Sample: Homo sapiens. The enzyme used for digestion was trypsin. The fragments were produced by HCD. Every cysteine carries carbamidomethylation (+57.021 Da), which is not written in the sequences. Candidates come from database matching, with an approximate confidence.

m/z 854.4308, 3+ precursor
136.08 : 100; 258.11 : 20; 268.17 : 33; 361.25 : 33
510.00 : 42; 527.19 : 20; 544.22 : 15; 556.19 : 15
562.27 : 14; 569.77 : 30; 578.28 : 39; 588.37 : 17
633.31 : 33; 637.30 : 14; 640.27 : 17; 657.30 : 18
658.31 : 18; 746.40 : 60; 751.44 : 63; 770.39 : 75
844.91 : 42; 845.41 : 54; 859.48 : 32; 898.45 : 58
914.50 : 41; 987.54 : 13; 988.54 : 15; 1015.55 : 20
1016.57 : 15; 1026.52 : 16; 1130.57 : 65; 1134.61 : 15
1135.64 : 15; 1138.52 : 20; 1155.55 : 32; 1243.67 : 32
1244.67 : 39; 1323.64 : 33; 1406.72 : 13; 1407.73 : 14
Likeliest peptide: QYHDIIQQEYLDTYYNLTIK (confident)
Monoisotopic mass: 2560.2486 Da
Precursor error: +8.6 ppm
Explained intensity: 63%
Interpreted peaks:
136.08 : 100 imm(Y); 258.11 : 20 internal-QE; 268.17 : 33 unknown; 361.25 : 33 y3
510.00 : 42 unknown; 527.19 : 20 b4-NH3; 544.22 : 15 b4; 556.19 : 15 unknown
562.27 : 14 unknown; 569.77 : 30 b9-NH3 2+; 578.28 : 39 b9 2+; 588.37 : 17 y5
633.31 : 33 unknown; 637.30 : 14 unknown; 640.27 : 17 b5-NH3; 657.30 : 18 b5
658.31 : 18 unknown; 746.40 : 60 unknown; 751.44 : 63 y6; 770.39 : 75 b6
844.91 : 42 unknown; 845.41 : 54 unknown; 859.48 : 32 unknown; 898.45 : 58 b7
914.50 : 41 y7; 987.54 : 13 unknown; 988.54 : 15 unknown; 1015.55 : 20 y8
1016.57 : 15 unknown; 1026.52 : 16 b8; 1130.57 : 65 y9; 1134.61 : 15 unknown
1135.64 : 15 unknown; 1138.52 : 20 b9-NH3; 1155.55 : 32 b9; 1243.67 : 32 y10
1244.67 : 39 y10 iso1; 1323.64 : 33 unknown; 1406.72 : 13 y11; 1407.73 : 14 y11 iso1